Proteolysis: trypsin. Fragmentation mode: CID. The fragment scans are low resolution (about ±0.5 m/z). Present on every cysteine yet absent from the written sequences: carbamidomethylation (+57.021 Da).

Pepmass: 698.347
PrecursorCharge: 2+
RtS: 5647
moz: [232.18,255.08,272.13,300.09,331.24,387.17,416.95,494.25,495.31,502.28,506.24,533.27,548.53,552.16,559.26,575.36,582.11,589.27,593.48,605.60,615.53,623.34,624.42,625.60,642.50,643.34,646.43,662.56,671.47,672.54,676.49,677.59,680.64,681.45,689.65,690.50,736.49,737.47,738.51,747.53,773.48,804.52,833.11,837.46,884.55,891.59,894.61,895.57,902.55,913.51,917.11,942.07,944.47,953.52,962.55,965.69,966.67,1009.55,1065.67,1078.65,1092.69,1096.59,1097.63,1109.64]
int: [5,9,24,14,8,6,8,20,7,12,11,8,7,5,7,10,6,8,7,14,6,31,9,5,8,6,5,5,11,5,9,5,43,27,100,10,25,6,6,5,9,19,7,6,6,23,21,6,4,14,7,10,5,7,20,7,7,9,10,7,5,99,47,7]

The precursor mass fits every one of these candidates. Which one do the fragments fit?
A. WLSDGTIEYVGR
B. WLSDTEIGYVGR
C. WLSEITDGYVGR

Answer: A, WLSDGTIEYVGR. A count of matched b and y ions gives 18 for A, 13 for B and 11 for C.

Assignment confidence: near certain
Peak identities: 232.18 (y2), 331.24 (y3), 494.25 (y4), 623.34 (y5), 736.49 (y6), 837.46 (y7), 894.61 (y8), 1009.55 (y9), 1096.59 (y10), 605.60 (y11^2), 300.09 (b2), 387.17 (b3), 502.28 (b4), 559.26 (b5), 773.48 (b7), 902.55 (b8), 1065.67 (b9), 1078.65 (y10-H2O), 884.55 (b8-H2O), 272.13 (a2), 689.65 (precursor-H2O^2), 495.31 (y4 isotope), 624.42 (y5 isotope), 737.47 (y6 isotope), 895.57 (y8 isotope), 1097.63 (y10 isotope)